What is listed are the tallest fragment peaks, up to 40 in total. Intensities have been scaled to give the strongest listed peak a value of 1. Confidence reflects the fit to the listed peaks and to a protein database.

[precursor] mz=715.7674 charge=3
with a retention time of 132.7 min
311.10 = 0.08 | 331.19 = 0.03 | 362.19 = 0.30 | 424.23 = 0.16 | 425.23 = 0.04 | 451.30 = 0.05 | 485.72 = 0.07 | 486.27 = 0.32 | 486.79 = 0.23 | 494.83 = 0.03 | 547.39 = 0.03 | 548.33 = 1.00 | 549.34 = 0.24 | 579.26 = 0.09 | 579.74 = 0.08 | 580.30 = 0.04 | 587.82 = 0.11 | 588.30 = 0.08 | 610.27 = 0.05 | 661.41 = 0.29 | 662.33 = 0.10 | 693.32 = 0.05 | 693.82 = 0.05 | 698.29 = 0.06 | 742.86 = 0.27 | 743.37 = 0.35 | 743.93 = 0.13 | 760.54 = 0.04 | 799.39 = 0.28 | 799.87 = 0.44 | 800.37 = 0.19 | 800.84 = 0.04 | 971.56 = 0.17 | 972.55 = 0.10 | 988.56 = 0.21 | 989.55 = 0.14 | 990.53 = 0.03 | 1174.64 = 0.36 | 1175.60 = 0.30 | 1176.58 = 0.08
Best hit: [TMTpro]-LLQESIWPGGVLPK[TMTpro]
Confidence: near certain, 99%
Formula: C89[13C]14H167N19[15N]4O25
Theoretical neutral mass: 2144.2855 Da
Precursor mass error: -2.4 ppm
Intensity explained: 66%
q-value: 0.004
Protein: Sorting nexin-19 (SNX19, Q92543)
Protein positions: 879-892
Species: Homo sapiens
Neutral mass: 2144.280 Da
Annotated peaks: 548.33 y2 | 799.87 b12²⁺ | 1174.64 b7 | 743.37 b11²⁺ | 486.27 y7²⁺ | 1175.60 b7 iso1 | 661.41 y3 | 549.34 y2 iso1 | 988.56 b6 | 971.56 y7 | 989.55 b6 iso1 | 587.82 b7²⁺ | 662.33 y3 iso1 | 972.55 y7 iso1 | 579.74 y8²⁺ | 451.30 y1 | 693.82 b10²⁺ | 760.54 y4 | 494.83 b6²⁺ | 331.19 y3²⁺

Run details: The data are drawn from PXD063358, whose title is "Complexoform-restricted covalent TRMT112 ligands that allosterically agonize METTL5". The sample was taken from Homo sapiens. Experimental condition: strain: Ramos; material: cells; extract: streptavidin enrichment of probe-labelled proteins (protein-directed ABPP); method: TMT multiplex, MS3, Orbitrap; multiplexed conditions: DMSO or competitors FWG-1A, FWG-1B, FWG-2A, FWG-2B (50 µM, 3 h) followed by alkyne probes FWG-3A, FWG-3B, FWG-4A, FWG-4B (10 µM, 1 h); fraction: 10. Peptides were generated by digestion with trypsin. Peptide fragmentation: CID. MS2 resolution: low (0.5 m/z tolerance).